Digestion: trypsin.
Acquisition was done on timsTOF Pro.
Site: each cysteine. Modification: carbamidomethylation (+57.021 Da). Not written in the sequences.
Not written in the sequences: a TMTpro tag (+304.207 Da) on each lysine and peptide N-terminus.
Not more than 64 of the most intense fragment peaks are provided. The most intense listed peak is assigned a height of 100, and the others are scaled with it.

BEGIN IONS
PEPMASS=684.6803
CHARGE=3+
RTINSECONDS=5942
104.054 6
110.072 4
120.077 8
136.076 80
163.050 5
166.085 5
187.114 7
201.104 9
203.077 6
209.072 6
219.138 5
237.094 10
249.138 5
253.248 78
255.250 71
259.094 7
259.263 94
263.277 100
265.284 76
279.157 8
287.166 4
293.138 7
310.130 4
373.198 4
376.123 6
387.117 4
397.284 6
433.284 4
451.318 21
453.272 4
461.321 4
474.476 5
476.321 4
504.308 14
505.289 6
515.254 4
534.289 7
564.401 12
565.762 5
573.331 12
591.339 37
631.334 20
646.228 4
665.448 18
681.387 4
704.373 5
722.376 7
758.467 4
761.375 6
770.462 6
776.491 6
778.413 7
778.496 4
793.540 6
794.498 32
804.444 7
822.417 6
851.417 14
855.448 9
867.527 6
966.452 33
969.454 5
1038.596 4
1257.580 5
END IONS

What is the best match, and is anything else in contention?
QASMEDYEETIK (90%)

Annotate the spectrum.
104.054 M immonium; 136.076 Y immonium; 451.318 y1; 504.308 b2; 564.401 y2; 573.331 b3-H2O; 591.339 b3; 665.448 y3; 704.373 b4-H2O; 722.376 b4; 851.417 b5; 966.452 b6

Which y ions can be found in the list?
y1, y2 and y3.